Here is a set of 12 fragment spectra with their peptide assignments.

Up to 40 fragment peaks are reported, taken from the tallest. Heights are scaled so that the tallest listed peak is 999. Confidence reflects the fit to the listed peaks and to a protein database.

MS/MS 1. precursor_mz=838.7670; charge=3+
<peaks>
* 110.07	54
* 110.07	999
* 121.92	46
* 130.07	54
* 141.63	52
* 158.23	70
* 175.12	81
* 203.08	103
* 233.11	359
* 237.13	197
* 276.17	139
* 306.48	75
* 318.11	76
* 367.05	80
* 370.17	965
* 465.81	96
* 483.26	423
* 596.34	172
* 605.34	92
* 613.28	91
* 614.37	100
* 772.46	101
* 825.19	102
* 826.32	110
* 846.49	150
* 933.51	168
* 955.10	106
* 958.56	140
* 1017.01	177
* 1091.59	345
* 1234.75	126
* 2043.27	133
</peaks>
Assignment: MADGQWHKVALSVSASHLLLHVD, very likely, 90%
PTMs: none
Intensity explained: 68%
Bond coverage: 10 of 22
Neutral mass: 2513.279 Da
Marked peaks: 233.11 y2 | 370.17 y3 | 483.26 y4 | 596.34 y5 | 846.49 y7 | 933.51 y8 | 1091.59 y10 | 203.08 b2 | 318.11 b3 | 826.32 b7 | 237.13 int. HV | 110.07 immonium H

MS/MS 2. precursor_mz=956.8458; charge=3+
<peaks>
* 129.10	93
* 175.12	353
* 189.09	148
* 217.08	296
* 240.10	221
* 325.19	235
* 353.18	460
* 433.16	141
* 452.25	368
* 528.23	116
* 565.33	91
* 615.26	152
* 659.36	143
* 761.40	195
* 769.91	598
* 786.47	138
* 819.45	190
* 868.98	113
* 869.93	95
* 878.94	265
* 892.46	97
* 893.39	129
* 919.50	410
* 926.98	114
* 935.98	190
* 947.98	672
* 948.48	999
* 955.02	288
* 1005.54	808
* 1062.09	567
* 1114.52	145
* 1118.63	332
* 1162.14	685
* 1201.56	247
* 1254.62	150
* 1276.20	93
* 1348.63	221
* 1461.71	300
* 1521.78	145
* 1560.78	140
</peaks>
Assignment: SETDLSLLTATVVPPSGREEPC(+57.02)LLKR, near certain, 99%
PTMs: carbamidomethylation on C22
Intensity explained: 52%
Bond coverage: 14 of 25
Neutral mass: 2867.516 Da
Marked peaks: 175.12 y1 | 786.47 y6 | 769.91 y13++ | 819.45 y14++ | 868.98 y15++ | 919.50 y16++ | 955.02 y17++ | 1005.54 y18++ | 1062.09 y19++ | 1118.63 y20++ | 1162.14 y21++ | 1276.20 y23++ | 217.08 b2 | 433.16 b4 | 1521.78 y13-NH3 | 761.40 y13-NH3++ | 528.23 b5-H2O | 615.26 b6-H2O | 189.09 a2

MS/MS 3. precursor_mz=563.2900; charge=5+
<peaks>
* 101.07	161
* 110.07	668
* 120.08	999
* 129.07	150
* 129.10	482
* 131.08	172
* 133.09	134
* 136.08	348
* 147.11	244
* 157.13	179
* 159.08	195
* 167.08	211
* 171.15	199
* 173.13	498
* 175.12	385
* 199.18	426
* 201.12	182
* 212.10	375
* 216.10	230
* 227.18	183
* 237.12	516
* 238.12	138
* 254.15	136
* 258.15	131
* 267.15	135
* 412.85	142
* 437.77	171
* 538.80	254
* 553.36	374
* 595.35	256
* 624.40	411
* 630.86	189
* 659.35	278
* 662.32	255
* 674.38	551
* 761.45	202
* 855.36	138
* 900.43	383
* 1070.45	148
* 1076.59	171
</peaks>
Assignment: TNAVAHVDDM(+15.99)PNALSALSDLHAHKLR, very likely, 90%
PTMs: oxidation on M10
Intensity explained: 35%
Bond coverage: 11 of 25
Neutral mass: 2811.414 Da
Marked peaks: 175.12 y1 | 553.36 y4 | 624.40 y5 | 761.45 y6 | 437.77 y7++ | 1076.59 y9 | 538.80 y9++ | 595.35 y10++ | 630.86 y11++ | 674.38 y12++ | 216.10 b2 | 1070.45 b10 | 110.07 immonium H

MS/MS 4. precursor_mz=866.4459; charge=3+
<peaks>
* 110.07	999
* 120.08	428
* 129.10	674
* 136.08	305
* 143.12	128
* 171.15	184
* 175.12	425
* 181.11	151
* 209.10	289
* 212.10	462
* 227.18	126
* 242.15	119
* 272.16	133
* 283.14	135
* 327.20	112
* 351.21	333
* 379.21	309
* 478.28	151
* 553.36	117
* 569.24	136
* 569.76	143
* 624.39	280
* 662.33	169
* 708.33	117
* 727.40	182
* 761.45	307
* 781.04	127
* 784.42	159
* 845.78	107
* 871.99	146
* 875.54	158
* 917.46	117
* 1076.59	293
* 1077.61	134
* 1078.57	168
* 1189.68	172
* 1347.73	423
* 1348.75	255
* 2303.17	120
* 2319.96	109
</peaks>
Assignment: AVAHVDDM(+15.99)PNALSALSDLHAHKLR, near certain, 99%
PTMs: oxidation on M8
Intensity explained: 58%
Bond coverage: 12 of 23
Neutral mass: 2596.316 Da
Marked peaks: 175.12 y1 | 553.36 y4 | 624.39 y5 | 761.45 y6 | 1076.59 y9 | 1189.68 y10 | 1347.73 y12 | 871.99 y16++ | 242.15 b3 | 379.21 b4 | 478.28 b5 | 708.33 b7 | 143.12 a2 | 351.21 a4 | 181.11 int. AH-CO | 209.10 int. AH | 212.10 int. PN | 272.16 int. ALS | 283.14 int. PNA | 110.07 immonium H

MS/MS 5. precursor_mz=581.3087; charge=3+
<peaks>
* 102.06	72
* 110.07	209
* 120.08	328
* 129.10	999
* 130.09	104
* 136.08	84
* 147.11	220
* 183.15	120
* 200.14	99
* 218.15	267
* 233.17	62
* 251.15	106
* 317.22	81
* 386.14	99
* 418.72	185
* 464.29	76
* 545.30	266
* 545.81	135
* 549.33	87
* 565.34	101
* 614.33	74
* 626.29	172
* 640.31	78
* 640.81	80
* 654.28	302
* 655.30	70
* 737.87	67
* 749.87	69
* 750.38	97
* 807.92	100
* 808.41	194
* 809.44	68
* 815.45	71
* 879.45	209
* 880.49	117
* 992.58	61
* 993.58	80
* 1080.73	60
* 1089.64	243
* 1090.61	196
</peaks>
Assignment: (+43.01)-AKC(+57.02)LHPLANETFVAK, near certain, 99%
PTMs: carbamylation on the N-terminus and carbamidomethylation on C3
Intensity explained: 54%
Bond coverage: 9 of 14
Neutral mass: 1740.904 Da
Marked peaks: 147.11 y1 | 218.15 y2 | 317.22 y3 | 464.29 y4 | 565.34 y5 | 808.41 y7 | 879.45 y8 | 545.30 y10++ | 750.38 b6 | 129.10 y1-H2O | 130.09 y1-NH3 | 200.14 y2-H2O | 102.06 immonium E | 110.07 immonium H | 120.08 immonium F

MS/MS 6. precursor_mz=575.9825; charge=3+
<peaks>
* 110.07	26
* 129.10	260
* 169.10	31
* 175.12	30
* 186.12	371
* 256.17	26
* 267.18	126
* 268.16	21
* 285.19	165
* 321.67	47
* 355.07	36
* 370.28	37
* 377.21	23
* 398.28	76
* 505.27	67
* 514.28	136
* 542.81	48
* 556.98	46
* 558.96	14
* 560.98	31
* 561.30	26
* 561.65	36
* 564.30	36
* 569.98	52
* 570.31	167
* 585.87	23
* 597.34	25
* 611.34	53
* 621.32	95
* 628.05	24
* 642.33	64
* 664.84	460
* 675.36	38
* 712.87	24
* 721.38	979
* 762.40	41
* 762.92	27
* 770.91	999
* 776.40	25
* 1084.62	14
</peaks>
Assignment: GKVISSREQVHQTTR, near certain, 99%
PTMs: none
Intensity explained: 88%
Bond coverage: 9 of 14
Neutral mass: 1724.926 Da
Marked peaks: 175.12 y1 | 377.21 y3 | 505.27 y4 | 642.33 y5 | 321.67 y5++ | 621.32 y10++ | 664.84 y11++ | 721.38 y12++ | 770.91 y13++ | 514.28 y13+++ | 556.98 y14+++ | 186.12 b2 | 285.19 b3 | 398.28 b4 | 1084.62 b10 | 542.81 b10++ | 611.34 b11++ | 675.36 b12++ | 712.87 y12-NH3++ | 762.40 y13-NH3++ | 169.10 b2-NH3 | 267.18 b3-H2O | 268.16 b3-NH3 | 370.28 a4 | 569.98 precursor-H2O+++ | 570.31 precursor-NH3+++ | 110.07 immonium H

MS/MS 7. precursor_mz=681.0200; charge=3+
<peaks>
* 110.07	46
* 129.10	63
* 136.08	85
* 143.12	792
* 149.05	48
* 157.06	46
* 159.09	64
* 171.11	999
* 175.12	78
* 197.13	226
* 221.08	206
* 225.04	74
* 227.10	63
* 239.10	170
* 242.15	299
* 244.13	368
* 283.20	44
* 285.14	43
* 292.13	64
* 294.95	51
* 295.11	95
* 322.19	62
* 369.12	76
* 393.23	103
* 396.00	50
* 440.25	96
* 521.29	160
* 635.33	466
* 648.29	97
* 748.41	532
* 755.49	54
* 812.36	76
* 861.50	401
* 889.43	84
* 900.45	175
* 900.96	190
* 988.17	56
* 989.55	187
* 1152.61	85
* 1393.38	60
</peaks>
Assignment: GLAPEHFHYQILNQAFR, near certain, 99%
PTMs: none
Intensity explained: 70%
Bond coverage: 11 of 16
Neutral mass: 2040.038 Da
Marked peaks: 175.12 y1 | 322.19 y2 | 393.23 y3 | 521.29 y4 | 635.33 y5 | 748.41 y6 | 861.50 y7 | 989.55 y8 | 1152.61 y9 | 900.45 y14++ | 171.11 b2 | 242.15 b3 | 889.43 b8 | 143.12 a2 | 227.10 int. PE | 285.14 int. HF | 292.13 int. YQ | 648.29 int. PEHFH | 110.07 immonium H | 136.08 immonium Y

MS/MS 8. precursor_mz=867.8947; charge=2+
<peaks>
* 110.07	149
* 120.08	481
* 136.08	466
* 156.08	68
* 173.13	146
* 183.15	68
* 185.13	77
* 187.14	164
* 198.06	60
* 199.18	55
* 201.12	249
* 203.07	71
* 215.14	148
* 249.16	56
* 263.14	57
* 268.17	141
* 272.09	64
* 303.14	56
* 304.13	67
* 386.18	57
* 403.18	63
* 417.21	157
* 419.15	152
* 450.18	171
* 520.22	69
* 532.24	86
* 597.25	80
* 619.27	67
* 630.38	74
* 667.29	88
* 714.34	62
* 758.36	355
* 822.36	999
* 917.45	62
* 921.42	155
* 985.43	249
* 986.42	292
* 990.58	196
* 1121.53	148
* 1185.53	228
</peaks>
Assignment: LSDSFSLYPQFM(+15.99)FH, near certain, 99%
PTMs: oxidation on M12
Intensity explained: 70%
Bond coverage: 9 of 13
Neutral mass: 1733.775 Da
Marked peaks: 156.08 y1 | 303.14 y2 | 450.18 y3 | 597.25 y4 | 822.36 y6 | 985.43 y7 | 1185.53 y9 | 201.12 b2 | 403.18 b4 | 386.18 y3-CH4SO | 758.36 y6-CH4SO | 921.42 y7-CH4SO | 532.24 b5-H2O | 619.27 b6-H2O | 1121.53 b10-NH3 | 173.13 a2 | 203.07 int. SD | 520.22 int. PQFM(+15.99) | 667.29 int. PQFM(+15.99)F | 110.07 immonium H | 120.08 immonium F | 136.08 immonium Y

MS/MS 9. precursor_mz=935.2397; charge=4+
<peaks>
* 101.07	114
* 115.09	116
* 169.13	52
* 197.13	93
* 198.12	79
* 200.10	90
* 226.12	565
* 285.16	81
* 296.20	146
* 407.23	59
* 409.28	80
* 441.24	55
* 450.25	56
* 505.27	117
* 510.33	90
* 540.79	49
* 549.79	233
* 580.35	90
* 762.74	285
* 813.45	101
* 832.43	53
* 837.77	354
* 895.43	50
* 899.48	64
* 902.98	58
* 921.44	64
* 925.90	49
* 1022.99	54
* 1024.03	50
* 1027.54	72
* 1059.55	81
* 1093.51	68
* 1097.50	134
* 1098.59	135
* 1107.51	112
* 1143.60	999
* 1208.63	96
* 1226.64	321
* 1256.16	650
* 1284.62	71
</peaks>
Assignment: PVVLTSGTGSQAQPQPAANQALAAGTHSSPVPGSIGVAGR with an M+1 precursor, very likely, 90%
PTMs: none
Intensity explained: 75%
Bond coverage: 12 of 39
Neutral mass: 3736.930 Da (M+1 peak)
Marked peaks: 813.45 y9 | 407.23 y9++ | 902.98 y20++ | 1024.03 y22++ | 1059.55 y23++ | 1143.60 y25++ | 762.74 y25+++ | 1256.16 y27++ | 837.77 y27+++ | 197.13 b2 | 296.20 b3 | 409.28 b4 | 510.33 b5 | 899.48 b10 | 1027.54 b11 | 1226.64 b13 | 1208.63 b13-H2O | 169.13 a2 | 198.12 int. QP-CO | 200.10 int. QA | 226.12 int. QP | 285.16 int. GVAG | 101.07 immonium Q

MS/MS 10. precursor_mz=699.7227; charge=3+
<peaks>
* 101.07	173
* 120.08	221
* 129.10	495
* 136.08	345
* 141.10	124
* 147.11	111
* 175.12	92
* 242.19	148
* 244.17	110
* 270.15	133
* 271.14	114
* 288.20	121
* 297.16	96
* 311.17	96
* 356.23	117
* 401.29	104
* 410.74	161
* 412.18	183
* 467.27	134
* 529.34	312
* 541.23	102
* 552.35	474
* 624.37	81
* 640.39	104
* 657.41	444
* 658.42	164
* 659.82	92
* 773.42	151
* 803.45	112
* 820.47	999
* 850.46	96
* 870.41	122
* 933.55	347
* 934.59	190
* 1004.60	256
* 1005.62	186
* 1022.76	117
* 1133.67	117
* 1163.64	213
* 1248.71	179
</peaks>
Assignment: IKNPVPAQDEALYQQLLR with an M+1 precursor, very likely, 90%
PTMs: none
Intensity explained: 58%
Bond coverage: 11 of 17
Neutral mass: 2096.146 Da (M+1 peak)
Marked peaks: 175.12 y1 | 288.20 y2 | 401.29 y3 | 529.34 y4 | 657.41 y5 | 820.47 y6 | 410.74 y6++ | 933.55 y7 | 1004.60 y8 | 242.19 b2 | 356.23 b3 | 552.35 b5 | 803.45 y6-NH3 | 297.16 int. PAQ | 311.17 int. NPV | 412.18 int. PAQD | 101.07 immonium Q | 136.08 immonium Y

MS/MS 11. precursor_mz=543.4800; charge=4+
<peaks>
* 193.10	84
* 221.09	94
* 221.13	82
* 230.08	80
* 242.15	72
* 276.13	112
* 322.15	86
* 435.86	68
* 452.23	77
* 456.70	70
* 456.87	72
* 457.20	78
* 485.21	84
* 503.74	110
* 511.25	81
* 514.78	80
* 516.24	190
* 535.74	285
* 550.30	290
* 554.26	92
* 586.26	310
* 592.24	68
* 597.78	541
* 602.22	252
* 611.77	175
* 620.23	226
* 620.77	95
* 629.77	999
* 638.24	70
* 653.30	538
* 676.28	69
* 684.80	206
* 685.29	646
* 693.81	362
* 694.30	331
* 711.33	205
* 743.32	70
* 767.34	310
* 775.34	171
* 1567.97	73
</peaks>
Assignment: YGDGGSTFQSTTGHC(+57.02)VHM(+15.99)RG, near certain, 99%
PTMs: carbamidomethylation on C15 and oxidation on M18
Intensity explained: 69%
Bond coverage: 10 of 19
Neutral mass: 2169.891 Da
Marked peaks: 516.24 y4 | 775.34 y6 | 456.70 y7++ | 485.21 y8++ | 535.74 y9++ | 586.26 y10++ | 629.77 y11++ | 693.81 y12++ | 767.34 y13++ | 221.09 b2 | 638.24 b7 | 452.23 y4-CH4SO | 711.33 y6-CH4SO | 503.74 y9-CH4SO++ | 554.26 y10-CH4SO++ | 597.78 y11-CH4SO++ | 620.77 y11-H2O++ | 684.80 y12-H2O++ | 685.29 y12-NH3++ | 620.23 b7-H2O | 193.10 a2 | 230.08 int. GDG | 276.13 int. FQ

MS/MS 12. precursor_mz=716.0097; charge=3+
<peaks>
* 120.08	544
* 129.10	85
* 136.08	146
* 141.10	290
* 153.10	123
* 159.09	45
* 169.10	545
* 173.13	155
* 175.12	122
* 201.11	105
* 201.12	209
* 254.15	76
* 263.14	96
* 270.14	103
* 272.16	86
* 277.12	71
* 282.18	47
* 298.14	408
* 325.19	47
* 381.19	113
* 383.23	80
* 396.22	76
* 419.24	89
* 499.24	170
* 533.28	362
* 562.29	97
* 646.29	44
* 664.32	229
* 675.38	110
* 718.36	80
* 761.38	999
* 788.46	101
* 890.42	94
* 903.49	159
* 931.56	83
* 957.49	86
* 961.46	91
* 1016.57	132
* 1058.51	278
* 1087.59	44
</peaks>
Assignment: QATFEYSFIPAEPMGGRPF with an M+1 precursor, very likely, 90%
PTMs: none
Intensity explained: 67%
Bond coverage: 8 of 18
Neutral mass: 2145.007 Da (M+1 peak)
Marked peaks: 263.14 y2 | 419.24 y3 | 533.28 y5 | 664.32 y6 | 761.38 y7 | 381.19 y7++ | 890.42 y8 | 961.46 y9 | 1058.51 y10 | 141.10 int. PA-CO | 169.10 int. PA | 277.12 int. FE | 282.18 int. IPA | 298.14 int. PAE | 499.24 int. PMGGR | 120.08 immonium F | 136.08 immonium Y

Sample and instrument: Organism(s): Homo sapiens. Precursor fragmentation: HCD.